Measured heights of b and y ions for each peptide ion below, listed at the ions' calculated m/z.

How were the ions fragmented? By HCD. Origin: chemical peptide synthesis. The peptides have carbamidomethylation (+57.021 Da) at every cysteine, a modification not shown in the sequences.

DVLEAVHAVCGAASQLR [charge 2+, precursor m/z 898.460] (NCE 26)
175.12 ; intensité 9 = y1+
215.10 ; intensité 8 = b2+
328.19 ; intensité 10 = b3+
457.23 ; intensité 16 = b4+
503.29 ; intensité 7 = y4+
528.27 ; intensité 45 = b5+
574.33 ; intensité 12 = y5+
585.30 ; intensité 56 = y11++
627.33 ; intensité 21 = b6+
634.83 ; intensité 20 = y12++
670.35 ; intensité 24 = y13++
702.39 ; intensité 21 = y7+
734.87 ; intensité 26 = y14++
764.39 ; intensité 39 = b7+
791.41 ; intensité 34 = y15++
835.43 ; intensité 36 = b8+
840.95 ; intensité 18 = y16++
862.42 ; intensité 50 = y8+
934.50 ; intensité 29 = b9+
961.49 ; intensité 63 = y9+
1032.53 ; intensité 83 = y10+
1094.53 ; intensité 9 = b10+
1151.55 ; intensité 4 = b11+
1169.58 ; intensité 100 = y11+
1222.59 ; intensité 6 = b12+
1268.65 ; intensité 17 = y12+
1293.63 ; intensité 7 = b13+
1339.69 ; intensité 16 = y13+
1380.66 ; intensité 3 = b14+
1468.73 ; intensité 9 = y14+
1621.80 ; intensité 6 = b16+

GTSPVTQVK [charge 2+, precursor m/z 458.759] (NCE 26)
147.11 ; intensité 22 = y1+
159.08 ; intensité 16 = b2+
246.18 ; intensité 8 = y2+
336.21 ; intensité 100 = y6++
374.24 ; intensité 4 = y3+
379.72 ; intensité 49 = y7++
475.29 ; intensité 31 = y4+
574.36 ; intensité 27 = y5+
671.41 ; intensité 80 = y6+
758.44 ; intensité 33 = y7+
770.40 ; intensité 6 = b8+

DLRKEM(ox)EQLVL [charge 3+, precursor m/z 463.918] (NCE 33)
132.10 ; intensité 100 = y1+
229.12 ; intensité 8 = b2+
231.17 ; intensité 7 = y2+
321.68 ; intensité 1 = b5++
385.22 ; intensité 9 = b3+
395.20 ; intensité 3 = b6++
459.72 ; intensité 9 = b7++
513.31 ; intensité 2 = b4+
523.75 ; intensité 37 = b8++
580.29 ; intensité 25 = b9++
601.36 ; intensité 1 = y5+
629.83 ; intensité 4 = b10++
642.36 ; intensité 3 = b5+
789.39 ; intensité 3 = b6+
918.43 ; intensité 2 = b7+
1046.49 ; intensité 3 = b8+